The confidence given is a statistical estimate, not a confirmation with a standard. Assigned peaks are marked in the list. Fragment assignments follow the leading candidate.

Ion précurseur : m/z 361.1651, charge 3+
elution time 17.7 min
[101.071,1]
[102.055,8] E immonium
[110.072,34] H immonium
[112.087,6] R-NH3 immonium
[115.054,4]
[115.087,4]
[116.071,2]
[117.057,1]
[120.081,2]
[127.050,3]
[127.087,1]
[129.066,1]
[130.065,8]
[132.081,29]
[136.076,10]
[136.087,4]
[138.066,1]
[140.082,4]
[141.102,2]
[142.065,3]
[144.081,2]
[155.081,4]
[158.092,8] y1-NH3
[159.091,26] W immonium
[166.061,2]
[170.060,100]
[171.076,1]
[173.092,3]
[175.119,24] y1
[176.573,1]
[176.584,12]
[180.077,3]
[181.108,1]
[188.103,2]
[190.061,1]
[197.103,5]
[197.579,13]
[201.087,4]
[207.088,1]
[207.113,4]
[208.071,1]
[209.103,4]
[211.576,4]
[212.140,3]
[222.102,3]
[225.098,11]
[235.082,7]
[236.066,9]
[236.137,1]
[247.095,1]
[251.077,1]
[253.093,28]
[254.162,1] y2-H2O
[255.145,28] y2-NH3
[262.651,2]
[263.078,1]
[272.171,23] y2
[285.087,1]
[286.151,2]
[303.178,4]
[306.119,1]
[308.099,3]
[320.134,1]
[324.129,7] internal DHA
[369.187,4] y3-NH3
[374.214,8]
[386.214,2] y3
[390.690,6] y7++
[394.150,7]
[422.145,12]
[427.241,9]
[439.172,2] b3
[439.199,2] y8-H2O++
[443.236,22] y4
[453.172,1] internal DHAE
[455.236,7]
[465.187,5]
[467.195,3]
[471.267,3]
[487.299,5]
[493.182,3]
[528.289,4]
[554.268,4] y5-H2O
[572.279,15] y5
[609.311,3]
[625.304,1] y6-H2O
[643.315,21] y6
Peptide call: WDHAEGNPR [99%]
Mods: none
Formula: C46H64N16O15
Share of listed intensity explained: 38%
Bonds covered: 7 of 8
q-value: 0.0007
Protein's organism: Homo sapiens
Observed mass: 1080.473 Da

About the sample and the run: Source species: Homo sapiens. Sample details: material: Dupuytren's cord explant tissue; clinical group: Dupuytren's disease. enzyme=trypsin. Measured on Q Exactive.